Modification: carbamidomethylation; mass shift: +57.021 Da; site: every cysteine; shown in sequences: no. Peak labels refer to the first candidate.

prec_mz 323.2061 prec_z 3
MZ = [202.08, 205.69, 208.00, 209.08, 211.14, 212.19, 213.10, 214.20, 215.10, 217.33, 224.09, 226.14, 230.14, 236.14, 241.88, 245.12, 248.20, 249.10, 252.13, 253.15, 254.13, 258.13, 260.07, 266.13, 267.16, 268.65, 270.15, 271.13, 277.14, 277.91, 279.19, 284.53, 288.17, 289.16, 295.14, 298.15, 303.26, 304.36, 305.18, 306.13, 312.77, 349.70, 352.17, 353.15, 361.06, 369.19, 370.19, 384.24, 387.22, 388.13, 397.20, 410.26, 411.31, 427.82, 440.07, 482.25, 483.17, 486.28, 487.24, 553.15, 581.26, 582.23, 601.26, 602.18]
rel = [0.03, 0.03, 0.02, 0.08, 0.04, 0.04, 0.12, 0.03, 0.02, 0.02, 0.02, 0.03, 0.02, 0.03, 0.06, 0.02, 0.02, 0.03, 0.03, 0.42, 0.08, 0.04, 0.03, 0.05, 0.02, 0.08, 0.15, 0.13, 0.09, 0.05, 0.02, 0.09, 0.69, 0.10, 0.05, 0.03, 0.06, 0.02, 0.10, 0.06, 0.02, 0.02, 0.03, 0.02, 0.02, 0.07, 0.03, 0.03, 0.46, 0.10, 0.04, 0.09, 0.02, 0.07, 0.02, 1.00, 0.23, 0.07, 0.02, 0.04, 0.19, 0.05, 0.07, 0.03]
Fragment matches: {"288.17": "y2 +IR", "387.22": "y3 +V", "486.28": "y4 +V", "601.26": "y5 +D", "270.15": "b2 +LR", "482.25": "b4 +PD", "581.26": "b5 +V", "253.15": "b2-NH3", "388.13": "y3 M+1", "483.17": "b4 M+1", "487.24": "y4 M+1", "582.23": "b5 M+1", "602.18": "y5 M+1"}
Top candidate: LRPDVVIR
Match probability: 99%
Formula: C43H78N14O11; Theoretical neutral mass: 966.5974 Da; Explained intensity: 60%; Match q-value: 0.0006; Protein: 2-succinyl-5-enolpyruvyl-6-hydroxy-3-cyclohexene-1-carboxylate synthase (menD, P23970); Protein positions: 284-291; Protein's organism: Bacillus subtilis; Observed mass: 966.596 Da; Order not shown by the fragments: L1-R2, I7-R8

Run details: The origin of the sample is Bacillus subtilis subsp. subtilis NCIB 3610 = ATCC 6051 = DSM 10. Proteins were cut into peptides with trypsin. Which fragmentation method? HCD. Fragment masses are of low resolution, good to about 0.5 m/z.